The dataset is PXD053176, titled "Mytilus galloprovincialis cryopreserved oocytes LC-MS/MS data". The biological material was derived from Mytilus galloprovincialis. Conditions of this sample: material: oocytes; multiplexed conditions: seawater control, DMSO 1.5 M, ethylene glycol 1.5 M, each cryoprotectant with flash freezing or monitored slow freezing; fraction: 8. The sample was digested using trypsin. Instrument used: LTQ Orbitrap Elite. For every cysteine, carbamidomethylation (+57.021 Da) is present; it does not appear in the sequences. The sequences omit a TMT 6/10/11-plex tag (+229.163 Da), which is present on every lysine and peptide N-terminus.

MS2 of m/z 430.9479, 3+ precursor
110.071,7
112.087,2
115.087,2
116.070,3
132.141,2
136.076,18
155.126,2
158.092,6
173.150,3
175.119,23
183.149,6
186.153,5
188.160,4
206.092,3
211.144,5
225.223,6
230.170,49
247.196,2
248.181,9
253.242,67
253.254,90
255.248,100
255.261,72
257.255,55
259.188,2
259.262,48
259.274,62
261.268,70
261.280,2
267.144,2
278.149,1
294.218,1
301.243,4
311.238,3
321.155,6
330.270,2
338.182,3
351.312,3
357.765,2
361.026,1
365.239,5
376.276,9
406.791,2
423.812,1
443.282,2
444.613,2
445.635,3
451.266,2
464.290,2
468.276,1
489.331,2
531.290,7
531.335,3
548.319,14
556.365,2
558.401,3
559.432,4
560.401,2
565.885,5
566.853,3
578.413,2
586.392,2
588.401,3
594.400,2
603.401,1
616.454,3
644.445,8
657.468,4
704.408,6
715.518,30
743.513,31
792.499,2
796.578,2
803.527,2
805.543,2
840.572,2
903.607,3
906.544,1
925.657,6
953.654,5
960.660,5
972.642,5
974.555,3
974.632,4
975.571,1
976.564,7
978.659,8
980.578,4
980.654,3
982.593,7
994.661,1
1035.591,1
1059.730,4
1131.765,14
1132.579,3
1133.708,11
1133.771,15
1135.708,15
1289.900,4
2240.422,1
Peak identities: 175.119 = y1 +R, 338.182 = y2 +Y, 451.266 = y3 +L, 548.319 = y4 +P, 704.408 = y6 +GV, 294.218 = b1^2 +K, 644.445 = b2 +G, 743.513 = b3 +V, 840.572 = b4 +P, 953.654 = b5 +L, 158.092 = y1-NH3, 321.155 = y2-NH3, 531.290 = y4-NH3, 559.432 = a1, 616.454 = a2, 715.518 = a3, 925.657 = a5, 112.087 = immonium R-NH3, 136.076 = immonium Y, 230.170 = cleaved tag
Best match: KGVPLYR
Estimated confidence: 0.90
Theoretical neutral mass: 1289.8225 Da
Precursor mass error: -0.5 ppm
Bonds covered: 6 of 6
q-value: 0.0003
Order not shown by the fragments: none